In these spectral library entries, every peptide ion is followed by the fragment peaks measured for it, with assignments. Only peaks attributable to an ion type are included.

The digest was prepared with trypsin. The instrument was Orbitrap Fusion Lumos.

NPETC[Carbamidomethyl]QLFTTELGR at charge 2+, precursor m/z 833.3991
102.055/41 = imm. E
133.043/45 = imm. C(cam)
175.119/90 = y1+
184.108/77 = a2+
195.076/237 = b2-NH3+
199.107/77 = int PE-CO
212.103/289 = b2+
227.102/125 = int PE
232.140/138 = y2+
262.084/41 = int TC[Carbamidomethyl]
289.096/85 = int C[Carbamidomethyl]Q
310.139/53 = int PET-H2O
323.134/79 = b3-H2O+
324.118/299 = b3-NH3+
328.150/106 = int PET
341.144/199 = b3+
345.223/221 = y3+
390.141/84 = int TC[Carbamidomethyl]Q
402.180/39 = int C[Carbamidomethyl]QL
424.182/85 = b4-H2O+
425.166/113 = b4-NH3+
442.191/105 = b4+
474.266/116 = y4+
575.313/211 = y5+
616.238/61 = int PETC[Carbamidomethyl]Q
676.361/499 = y6+
730.284/40 = b6+
805.414/57 = y7-H2O+
823.429/999 = y7+
843.367/39 = b7+
918.498/32 = y8-H2O+
936.512/639 = y8+
1046.561/44 = y9-H2O+
1047.546/174 = y9-NH3+
1064.571/516 = y9+
1207.573/65 = y10-NH3+
1224.600/659 = y10+
1307.638/41 = y11-H2O+
1308.625/62 = y11-NH3+
1325.648/873 = y11+
1436.676/77 = y12-H2O+
1454.690/213 = y12+
1533.736/113 = y13-H2O+
1551.742/140 = y13+
Estimated confidence: 99%

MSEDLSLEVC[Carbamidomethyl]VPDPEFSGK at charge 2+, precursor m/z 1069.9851
104.052/35 = imm. M
129.102/20 = y1-H2O+
173.129/19 = int LS-CO
191.084/31 = a2+
201.069/23 = b2-H2O+
201.123/50 = int LS
204.134/34 = y2+
217.082/25 = int SE
219.079/51 = b2+
227.103/76 = int PE
229.117/32 = int DL
243.133/24 = int LE
245.076/23 = int ED
260.107/42 = int VC[Carbamidomethyl]
291.166/111 = y3+
314.098/28 = int SED-H2O
330.111/34 = b3-H2O+
330.166/40 = int SLE
332.109/196 = int SED
374.171/70 = int PEF
420.221/25 = y4-H2O+
429.236/24 = int DLSL
438.234/155 = y4+
439.181/52 = int PDPE
445.136/23 = b4-H2O+
461.204/46 = int PEFS
463.148/139 = b4+
518.224/20 = int PEFSG
548.235/32 = a5+
576.234/23 = b5+
586.249/47 = int PDPEF
645.254/48 = b6-H2O+
663.260/22 = b6+
664.329/999 = y6+
673.282/41 = int PDPEFS
779.354/33 = y7+
858.402/29 = y8-H2O+
876.408/658 = y8+
975.479/93 = y9+
1135.516/117 = y10+
1234.586/53 = y11+
1363.610/73 = y12+
1476.703/21 = y13+
Estimated confidence: 99%

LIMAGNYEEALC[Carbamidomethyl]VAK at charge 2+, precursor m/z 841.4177
104.053/115 = imm. M
129.102/47 = y1-H2O+
130.086/27 = y1-NH3+
136.075/58 = imm. Y
147.113/80 = y1+
175.090/122 = int MA-CO
199.180/999 = a2+
203.084/128 = int MA
217.136/52 = int IM-CO
218.150/157 = y2+
227.175/734 = b2+
232.111/34 = int C[Carbamidomethyl]V-CO
243.109/60 = int AGN
245.132/37 = int IM
260.106/122 = int C[Carbamidomethyl]V
274.122/29 = int LC[Carbamidomethyl]
293.110/34 = int YE
316.167/76 = int IMA
317.218/106 = y3+
330.129/38 = int EEA
331.143/38 = int C[Carbamidomethyl]VA
335.133/28 = int GNY
345.156/51 = int ALC[Carbamidomethyl]
358.215/127 = b3+
373.190/56 = int LC[Carbamidomethyl]V
374.148/44 = int MAGN
406.170/29 = int AGNY
422.156/43 = int YEE
429.252/29 = b4+
477.248/427 = y4+
493.194/47 = int YEEA
590.332/213 = y5+
661.371/259 = y6+
772.400/31 = y7-H2O+
790.413/286 = y7+
901.445/59 = y8-H2O+
919.458/366 = y8+
1082.516/265 = y9+
1196.558/100 = y10+
1236.558/41 = y11-NH3+
1253.580/411 = y11+
1324.616/318 = y12+
1438.631/28 = y13-NH3+
1455.655/234 = y13+
Estimated confidence: 99%

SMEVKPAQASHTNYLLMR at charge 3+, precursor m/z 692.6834
101.071/18 = imm. Q
110.071/92 = imm. H
141.102/18 = int PA-CO
169.097/22 = int PA
175.119/77 = y1+
191.085/278 = a2+
219.079/225 = b2+
228.170/53 = int VK
261.090/28 = int ME
297.155/99 = int PAQ
306.159/26 = y2+
348.121/374 = b3+
368.192/48 = int PAQA
447.189/41 = b4+
455.224/31 = int PAQAS
532.329/39 = y4+
592.286/37 = int PAQASH
658.334/38 = y11-H2O++
695.389/74 = y5+
806.426/35 = y14-H2O++
809.433/168 = y6+
910.479/331 = y7+
1011.486/31 = b10-H2O+
1029.523/51 = y8-H2O+
1047.539/244 = y8+
1116.556/54 = y9-H2O+
1134.570/221 = y9+
1205.609/181 = y10+
1316.643/119 = y11-NH3+
1333.666/107 = y11+
1387.688/28 = y12-NH3+
1404.702/108 = y12+
1483.741/271 = y13-H2O+
1501.755/999 = y13+
1544.708/19 = b14+
1611.842/19 = y14-H2O+
1612.829/101 = y14-NH3+
1629.850/340 = y14+
1728.912/64 = y15+
1839.950/73 = y16-H2O+
1857.959/116 = y16+
2076.037/136 = precursor+
Estimated confidence: 99%

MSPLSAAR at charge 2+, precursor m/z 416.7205
104.053/575 = imm. M
158.092/100 = y1-NH3+
175.118/348 = y1+
191.084/236 = a2+
219.079/74 = b2+
229.130/31 = y2-NH3+
317.194/50 = y3+
387.198/33 = y4-NH3+
404.224/749 = y4+
517.308/520 = y5+
614.361/999 = y6+
701.395/192 = y7+
Estimated confidence: 99%

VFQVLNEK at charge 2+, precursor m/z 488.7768
101.071/88 = imm. Q
120.081/999 = imm. F
129.102/218 = y1-H2O+
130.086/178 = y1-NH3+
147.113/315 = y1+
219.149/472 = a2+
247.144/104 = b2+
258.145/90 = y2-H2O+
356.701/82 = y6-H2O++
373.172/93 = y3-NH3+
375.203/99 = b3+
390.198/242 = y3+
503.282/292 = y4+
602.351/380 = y5+
712.399/87 = y6-H2O+
713.384/350 = y6-NH3+
730.408/323 = y6+
877.478/187 = y7+
Estimated confidence: 99%